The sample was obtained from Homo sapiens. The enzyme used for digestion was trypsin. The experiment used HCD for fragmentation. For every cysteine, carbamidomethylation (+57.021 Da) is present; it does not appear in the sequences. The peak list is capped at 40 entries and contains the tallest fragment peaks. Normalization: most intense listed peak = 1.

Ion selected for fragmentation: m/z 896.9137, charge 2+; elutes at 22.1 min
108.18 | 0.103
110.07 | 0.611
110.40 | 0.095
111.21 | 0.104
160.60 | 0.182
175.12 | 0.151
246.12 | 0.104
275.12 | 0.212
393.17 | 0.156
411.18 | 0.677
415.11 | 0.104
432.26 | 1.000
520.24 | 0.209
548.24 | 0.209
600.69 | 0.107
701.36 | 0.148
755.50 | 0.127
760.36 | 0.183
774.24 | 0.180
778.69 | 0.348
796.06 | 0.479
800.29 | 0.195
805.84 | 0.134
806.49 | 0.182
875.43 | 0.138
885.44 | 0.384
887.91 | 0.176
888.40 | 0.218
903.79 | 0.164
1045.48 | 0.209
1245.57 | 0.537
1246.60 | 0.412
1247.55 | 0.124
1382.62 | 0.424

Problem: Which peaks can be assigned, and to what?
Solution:
110.07: immonium H
175.12: y1
275.12: int(HH)
393.17: b3-H2O
411.18: b3
432.26: y3
548.24: b4
701.36: y6
760.36: y13++
885.44: y8
887.91: prec-H2O++
888.40: prec-NH3++
1045.48: y9

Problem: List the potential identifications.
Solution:
1) CLHHSICPSPGN(+0.98)KER	99%

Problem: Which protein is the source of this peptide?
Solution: A-kinase anchor protein 4 (AKAP4, Q5JQC9), residues 246 to 260.

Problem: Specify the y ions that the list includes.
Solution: y1, y3, y6, y8, y9 and y13.

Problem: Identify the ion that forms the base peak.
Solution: m/z 432.26 is assigned as y3, that is, the last 3 residues (KER), charge 1+.